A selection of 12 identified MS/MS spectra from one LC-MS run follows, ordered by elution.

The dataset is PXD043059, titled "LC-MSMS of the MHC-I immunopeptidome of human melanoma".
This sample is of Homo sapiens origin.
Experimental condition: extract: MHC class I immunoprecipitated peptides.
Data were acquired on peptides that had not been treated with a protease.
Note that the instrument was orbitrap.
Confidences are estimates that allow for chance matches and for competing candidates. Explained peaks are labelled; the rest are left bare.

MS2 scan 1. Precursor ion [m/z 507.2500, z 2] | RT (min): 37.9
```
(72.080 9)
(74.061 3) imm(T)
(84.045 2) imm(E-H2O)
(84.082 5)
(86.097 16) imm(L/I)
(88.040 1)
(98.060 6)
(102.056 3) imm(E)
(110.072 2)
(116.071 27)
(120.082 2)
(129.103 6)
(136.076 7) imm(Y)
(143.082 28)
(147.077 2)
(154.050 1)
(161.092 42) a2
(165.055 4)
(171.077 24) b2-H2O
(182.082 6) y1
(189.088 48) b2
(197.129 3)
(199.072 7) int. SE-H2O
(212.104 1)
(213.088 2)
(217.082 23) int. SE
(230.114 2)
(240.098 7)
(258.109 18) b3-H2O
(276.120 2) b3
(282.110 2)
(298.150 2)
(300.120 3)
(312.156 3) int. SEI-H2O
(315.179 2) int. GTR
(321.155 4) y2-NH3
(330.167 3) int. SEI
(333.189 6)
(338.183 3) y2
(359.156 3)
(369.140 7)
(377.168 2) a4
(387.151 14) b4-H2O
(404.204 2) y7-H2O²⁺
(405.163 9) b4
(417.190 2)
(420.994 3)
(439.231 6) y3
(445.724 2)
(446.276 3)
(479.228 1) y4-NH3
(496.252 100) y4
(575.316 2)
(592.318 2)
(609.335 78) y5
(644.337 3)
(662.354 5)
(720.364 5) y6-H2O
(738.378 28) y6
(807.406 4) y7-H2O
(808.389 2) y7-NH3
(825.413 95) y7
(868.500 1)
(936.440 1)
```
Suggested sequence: STSEIGTRY, 0.99

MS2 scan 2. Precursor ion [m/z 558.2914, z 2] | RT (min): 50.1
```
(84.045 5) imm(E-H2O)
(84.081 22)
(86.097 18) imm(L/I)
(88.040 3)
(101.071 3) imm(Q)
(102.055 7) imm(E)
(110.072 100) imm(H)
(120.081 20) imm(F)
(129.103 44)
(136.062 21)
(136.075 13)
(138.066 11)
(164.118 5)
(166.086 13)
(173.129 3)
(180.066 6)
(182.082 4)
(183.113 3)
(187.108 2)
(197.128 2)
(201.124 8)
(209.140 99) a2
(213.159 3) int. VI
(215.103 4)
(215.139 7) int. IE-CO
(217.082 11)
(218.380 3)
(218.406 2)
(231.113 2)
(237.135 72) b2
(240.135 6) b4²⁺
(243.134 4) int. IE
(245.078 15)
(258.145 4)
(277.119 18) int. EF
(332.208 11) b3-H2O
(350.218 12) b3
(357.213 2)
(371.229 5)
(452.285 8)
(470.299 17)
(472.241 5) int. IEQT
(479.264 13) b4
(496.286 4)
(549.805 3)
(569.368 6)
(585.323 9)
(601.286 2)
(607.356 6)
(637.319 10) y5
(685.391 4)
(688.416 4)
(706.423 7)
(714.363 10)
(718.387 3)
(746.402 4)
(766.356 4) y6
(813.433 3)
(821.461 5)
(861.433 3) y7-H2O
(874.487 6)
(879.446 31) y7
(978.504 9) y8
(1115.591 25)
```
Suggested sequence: HVIEQTEFI, 0.85

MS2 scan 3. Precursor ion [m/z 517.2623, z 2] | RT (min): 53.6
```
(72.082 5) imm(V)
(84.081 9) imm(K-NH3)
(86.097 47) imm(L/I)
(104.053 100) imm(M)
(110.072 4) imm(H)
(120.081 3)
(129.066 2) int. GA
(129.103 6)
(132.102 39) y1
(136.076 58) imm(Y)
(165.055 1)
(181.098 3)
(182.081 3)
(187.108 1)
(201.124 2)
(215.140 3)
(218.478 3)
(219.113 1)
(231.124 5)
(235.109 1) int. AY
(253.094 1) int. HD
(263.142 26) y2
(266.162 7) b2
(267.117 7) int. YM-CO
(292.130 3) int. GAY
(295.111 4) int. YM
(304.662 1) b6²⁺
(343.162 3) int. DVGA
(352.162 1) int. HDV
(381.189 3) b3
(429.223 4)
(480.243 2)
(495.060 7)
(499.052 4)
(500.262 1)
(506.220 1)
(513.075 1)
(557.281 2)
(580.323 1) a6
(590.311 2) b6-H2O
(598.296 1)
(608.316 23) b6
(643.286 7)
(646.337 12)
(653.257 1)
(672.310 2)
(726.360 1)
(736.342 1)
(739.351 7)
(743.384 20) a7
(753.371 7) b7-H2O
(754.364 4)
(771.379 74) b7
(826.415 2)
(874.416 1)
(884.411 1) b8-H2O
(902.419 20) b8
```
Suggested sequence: KHDVGAYML, 0.99

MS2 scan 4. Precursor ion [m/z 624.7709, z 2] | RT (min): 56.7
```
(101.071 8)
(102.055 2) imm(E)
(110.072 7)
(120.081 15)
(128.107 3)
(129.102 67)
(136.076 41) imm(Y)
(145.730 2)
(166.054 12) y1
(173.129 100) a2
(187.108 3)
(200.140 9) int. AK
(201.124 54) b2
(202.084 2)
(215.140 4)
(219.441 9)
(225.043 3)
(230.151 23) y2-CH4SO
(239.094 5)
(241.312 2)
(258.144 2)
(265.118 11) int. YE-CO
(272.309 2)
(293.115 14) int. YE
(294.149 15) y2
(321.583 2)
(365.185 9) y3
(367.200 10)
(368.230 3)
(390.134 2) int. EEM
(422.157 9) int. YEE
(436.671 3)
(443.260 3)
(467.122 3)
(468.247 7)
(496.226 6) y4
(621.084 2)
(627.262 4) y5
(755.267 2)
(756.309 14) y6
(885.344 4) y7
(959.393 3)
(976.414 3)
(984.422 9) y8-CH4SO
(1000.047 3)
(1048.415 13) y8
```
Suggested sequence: TVYEEMMAKM(+15.99), 0.99

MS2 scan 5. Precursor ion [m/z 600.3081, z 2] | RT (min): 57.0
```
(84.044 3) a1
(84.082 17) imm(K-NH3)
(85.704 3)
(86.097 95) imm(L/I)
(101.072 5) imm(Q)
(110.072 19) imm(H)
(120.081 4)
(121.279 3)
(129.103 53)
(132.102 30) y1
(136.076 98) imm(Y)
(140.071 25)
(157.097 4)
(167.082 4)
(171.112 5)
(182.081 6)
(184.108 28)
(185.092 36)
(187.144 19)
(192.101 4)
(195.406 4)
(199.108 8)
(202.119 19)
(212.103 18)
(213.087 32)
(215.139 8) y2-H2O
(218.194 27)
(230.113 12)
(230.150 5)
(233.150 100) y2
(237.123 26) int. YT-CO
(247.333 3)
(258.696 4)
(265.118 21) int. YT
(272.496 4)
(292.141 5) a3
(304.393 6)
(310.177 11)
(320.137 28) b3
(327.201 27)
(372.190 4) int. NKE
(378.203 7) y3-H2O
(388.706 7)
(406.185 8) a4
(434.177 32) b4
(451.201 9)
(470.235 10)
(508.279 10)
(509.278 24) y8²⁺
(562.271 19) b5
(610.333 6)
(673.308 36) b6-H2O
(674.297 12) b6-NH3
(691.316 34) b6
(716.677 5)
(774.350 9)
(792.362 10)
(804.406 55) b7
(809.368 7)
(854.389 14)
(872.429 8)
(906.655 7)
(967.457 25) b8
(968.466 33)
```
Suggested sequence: (-17.03)-QAHNKEIYTI, 0.99

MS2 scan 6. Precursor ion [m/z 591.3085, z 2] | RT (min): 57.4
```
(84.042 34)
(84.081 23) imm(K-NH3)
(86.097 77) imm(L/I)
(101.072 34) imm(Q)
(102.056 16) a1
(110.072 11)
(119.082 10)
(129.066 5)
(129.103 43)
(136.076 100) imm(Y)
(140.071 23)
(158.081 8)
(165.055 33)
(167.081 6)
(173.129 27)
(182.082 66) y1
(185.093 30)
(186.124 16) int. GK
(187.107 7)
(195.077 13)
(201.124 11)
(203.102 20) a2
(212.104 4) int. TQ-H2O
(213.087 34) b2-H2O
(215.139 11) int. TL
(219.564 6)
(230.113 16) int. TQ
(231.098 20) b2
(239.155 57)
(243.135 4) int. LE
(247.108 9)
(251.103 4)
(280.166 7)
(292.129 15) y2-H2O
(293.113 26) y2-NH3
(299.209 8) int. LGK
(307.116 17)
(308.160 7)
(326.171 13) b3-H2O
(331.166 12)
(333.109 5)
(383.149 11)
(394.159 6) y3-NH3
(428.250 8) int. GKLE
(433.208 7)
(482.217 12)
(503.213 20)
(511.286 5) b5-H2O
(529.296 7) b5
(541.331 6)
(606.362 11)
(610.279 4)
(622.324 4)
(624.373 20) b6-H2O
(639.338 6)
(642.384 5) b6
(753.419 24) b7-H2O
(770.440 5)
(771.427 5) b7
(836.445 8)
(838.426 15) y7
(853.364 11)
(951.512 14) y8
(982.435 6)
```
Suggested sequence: ETLGKLETQY, 0.99

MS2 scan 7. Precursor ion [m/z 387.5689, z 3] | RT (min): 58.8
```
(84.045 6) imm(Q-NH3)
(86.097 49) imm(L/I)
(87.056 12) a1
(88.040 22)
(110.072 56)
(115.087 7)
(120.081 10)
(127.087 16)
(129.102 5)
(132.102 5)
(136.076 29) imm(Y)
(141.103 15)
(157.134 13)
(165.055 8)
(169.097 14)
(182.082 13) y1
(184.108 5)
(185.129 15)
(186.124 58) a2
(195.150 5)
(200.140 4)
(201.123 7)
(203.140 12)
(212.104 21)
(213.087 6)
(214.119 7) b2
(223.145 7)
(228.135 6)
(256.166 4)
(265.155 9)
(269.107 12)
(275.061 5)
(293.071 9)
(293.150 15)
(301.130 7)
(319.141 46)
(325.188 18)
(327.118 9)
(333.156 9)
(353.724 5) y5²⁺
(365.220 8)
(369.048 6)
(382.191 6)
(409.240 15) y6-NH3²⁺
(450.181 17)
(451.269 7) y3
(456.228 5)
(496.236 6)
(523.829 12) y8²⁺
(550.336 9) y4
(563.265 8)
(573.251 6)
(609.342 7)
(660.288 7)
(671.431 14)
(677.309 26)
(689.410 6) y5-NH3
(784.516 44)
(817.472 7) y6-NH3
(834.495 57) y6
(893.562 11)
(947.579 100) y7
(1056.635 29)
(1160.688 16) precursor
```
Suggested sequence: NVIQRVIRY, 0.99

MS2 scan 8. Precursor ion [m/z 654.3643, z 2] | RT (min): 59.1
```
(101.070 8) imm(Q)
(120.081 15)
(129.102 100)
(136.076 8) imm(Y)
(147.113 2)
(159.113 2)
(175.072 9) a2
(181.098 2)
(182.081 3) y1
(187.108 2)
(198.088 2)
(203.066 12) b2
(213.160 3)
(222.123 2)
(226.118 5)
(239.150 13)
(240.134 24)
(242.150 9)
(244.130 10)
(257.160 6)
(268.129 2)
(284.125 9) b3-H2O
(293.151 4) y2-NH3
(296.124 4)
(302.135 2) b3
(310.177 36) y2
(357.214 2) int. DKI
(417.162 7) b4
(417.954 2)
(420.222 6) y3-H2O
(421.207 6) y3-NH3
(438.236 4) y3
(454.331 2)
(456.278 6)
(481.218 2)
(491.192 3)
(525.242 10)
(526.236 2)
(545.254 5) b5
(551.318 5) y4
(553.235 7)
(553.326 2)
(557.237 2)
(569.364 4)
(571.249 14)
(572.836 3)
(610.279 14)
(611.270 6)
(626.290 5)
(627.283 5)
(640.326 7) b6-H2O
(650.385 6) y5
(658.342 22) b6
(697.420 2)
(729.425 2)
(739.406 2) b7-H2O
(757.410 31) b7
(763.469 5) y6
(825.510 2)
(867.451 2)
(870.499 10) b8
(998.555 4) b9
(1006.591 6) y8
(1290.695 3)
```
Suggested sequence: DSVDKIVIQKY, 0.99

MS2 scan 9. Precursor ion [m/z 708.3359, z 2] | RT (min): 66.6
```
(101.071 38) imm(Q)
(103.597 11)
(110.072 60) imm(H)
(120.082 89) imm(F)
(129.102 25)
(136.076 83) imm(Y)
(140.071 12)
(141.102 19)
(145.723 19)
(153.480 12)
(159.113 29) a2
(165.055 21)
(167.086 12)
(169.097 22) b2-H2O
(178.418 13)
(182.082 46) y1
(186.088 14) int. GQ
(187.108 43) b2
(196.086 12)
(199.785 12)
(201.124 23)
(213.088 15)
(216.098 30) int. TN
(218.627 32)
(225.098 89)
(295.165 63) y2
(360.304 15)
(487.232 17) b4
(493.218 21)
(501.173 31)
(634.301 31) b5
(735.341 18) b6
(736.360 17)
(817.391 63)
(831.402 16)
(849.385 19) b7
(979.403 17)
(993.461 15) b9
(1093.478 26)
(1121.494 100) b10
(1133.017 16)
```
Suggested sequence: SVYHFTNSGQLY, 0.99

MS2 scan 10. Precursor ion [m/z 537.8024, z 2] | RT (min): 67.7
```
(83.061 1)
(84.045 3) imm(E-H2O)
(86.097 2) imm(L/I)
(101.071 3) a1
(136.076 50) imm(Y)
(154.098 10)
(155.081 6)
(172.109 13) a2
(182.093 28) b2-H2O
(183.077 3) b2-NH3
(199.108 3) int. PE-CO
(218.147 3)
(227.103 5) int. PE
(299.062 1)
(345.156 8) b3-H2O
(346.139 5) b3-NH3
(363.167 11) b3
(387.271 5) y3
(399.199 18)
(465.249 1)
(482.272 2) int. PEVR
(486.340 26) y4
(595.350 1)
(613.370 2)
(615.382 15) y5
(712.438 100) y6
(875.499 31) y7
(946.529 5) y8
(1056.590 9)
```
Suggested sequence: QAYPEVRIV, 0.99

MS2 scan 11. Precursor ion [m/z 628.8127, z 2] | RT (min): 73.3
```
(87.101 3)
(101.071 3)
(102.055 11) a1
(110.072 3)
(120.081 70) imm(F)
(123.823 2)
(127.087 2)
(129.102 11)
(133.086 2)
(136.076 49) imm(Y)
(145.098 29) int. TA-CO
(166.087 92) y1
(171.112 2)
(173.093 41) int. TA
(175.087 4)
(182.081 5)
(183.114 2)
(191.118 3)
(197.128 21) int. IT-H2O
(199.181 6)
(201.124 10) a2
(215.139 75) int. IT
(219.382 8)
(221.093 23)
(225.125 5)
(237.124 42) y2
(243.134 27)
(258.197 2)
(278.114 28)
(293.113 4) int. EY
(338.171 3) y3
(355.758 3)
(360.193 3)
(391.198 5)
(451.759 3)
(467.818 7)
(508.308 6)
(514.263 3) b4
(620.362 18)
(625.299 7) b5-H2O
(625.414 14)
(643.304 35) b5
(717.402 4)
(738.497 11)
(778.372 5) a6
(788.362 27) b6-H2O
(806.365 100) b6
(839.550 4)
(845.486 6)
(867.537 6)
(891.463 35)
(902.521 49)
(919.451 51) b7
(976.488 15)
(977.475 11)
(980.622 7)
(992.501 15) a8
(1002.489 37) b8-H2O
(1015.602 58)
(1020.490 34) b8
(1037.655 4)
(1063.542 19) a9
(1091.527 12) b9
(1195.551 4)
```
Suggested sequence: EVREEYITAF, 0.99

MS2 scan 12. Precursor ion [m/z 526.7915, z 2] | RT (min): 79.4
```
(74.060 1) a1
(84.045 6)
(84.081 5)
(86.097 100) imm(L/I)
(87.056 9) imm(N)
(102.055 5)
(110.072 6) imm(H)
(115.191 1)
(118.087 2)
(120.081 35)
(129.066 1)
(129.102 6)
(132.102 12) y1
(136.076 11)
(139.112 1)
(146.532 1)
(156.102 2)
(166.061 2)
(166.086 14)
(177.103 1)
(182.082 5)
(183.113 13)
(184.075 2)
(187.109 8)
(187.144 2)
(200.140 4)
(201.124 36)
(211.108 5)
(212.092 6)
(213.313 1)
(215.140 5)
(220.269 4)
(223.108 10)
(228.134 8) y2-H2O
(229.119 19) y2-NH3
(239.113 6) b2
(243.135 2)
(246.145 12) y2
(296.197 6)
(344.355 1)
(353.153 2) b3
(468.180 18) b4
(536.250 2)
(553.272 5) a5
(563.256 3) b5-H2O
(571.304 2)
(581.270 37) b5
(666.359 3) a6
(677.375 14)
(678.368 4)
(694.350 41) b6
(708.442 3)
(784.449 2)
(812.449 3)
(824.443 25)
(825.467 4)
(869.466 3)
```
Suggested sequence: THNDIILNI, 0.99